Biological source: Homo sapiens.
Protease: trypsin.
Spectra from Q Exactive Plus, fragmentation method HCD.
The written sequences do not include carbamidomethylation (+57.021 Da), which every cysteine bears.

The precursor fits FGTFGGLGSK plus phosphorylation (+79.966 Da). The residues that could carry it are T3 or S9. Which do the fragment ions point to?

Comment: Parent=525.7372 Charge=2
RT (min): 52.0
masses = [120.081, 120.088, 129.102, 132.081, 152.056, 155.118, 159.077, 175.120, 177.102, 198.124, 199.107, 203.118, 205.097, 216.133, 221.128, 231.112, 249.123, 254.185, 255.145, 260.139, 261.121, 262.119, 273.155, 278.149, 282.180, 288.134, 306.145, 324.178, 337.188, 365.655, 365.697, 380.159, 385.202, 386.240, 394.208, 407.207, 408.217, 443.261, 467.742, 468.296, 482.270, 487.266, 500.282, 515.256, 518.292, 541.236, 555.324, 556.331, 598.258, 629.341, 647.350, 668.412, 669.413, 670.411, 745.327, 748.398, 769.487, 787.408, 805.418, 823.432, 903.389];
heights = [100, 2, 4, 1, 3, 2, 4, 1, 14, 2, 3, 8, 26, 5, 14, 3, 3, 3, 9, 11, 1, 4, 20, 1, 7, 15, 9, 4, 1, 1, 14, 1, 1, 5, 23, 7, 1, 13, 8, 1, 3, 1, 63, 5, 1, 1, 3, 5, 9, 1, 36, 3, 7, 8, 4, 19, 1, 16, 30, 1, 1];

Supporting ion data: b3 at 306.145, y6 at 598.258 and y7 at 745.327. Fit: S9, not T3. S9 is the site: FGTFGGLGS(+79.97)K.

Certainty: firm
Matched peaks: 120.081 imm F, 129.102 y1-H2O, 159.077 int(GT), 177.102 a2, 205.097 b2, 216.133 y2-H3PO4, 221.128 int(TF-CO), 231.112 int(TF-H2O), 249.123 int(TF), 262.119 y5-H2O^2, 273.155 y3-H3PO4, 278.149 a3, 288.134 b3-H2O, 306.145 b3, 324.178 y7-H3PO4^2, 386.240 y4-H3PO4, 443.261 y5-H3PO4, 500.282 y6-H3PO4, 541.236 y5, 598.258 y6, 647.350 y7-H3PO4, 745.327 y7, 748.398 y8-H3PO4, 805.418 y9-H3PO4, 903.389 y9